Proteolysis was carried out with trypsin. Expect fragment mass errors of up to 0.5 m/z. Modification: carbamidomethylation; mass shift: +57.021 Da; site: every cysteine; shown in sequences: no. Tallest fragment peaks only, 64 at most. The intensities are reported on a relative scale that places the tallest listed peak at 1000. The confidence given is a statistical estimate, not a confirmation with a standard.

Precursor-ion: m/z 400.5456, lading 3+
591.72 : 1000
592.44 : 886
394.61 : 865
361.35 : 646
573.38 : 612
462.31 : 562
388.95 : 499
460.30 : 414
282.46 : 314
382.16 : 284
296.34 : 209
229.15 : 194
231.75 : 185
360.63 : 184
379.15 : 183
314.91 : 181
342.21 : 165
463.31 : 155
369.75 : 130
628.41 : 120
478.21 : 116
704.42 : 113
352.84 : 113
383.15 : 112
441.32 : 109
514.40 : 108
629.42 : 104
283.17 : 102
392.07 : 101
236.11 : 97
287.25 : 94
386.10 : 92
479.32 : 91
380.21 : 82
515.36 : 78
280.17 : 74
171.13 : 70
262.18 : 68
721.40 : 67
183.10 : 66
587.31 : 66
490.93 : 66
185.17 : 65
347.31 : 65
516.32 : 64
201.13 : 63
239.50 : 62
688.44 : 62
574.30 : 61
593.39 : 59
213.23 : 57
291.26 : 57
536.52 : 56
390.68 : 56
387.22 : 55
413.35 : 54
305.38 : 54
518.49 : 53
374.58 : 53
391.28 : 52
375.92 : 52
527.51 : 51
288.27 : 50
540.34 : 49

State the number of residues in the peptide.
The peptide has 10 residues.

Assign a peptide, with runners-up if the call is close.
QMHVIEPFAK, probability 99%

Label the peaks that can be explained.
y4²⁺ 231.75, y5²⁺ or b5-H2O²⁺ 296.34, b5²⁺ 305.38, y6²⁺ 352.84, b6²⁺ 369.75, b3-H2O 379.15, prec-H2O³⁺ 394.61, y4 462.31, y4 13C 463.31, b4-H2O 478.21, y9²⁺ 536.52, y6 704.42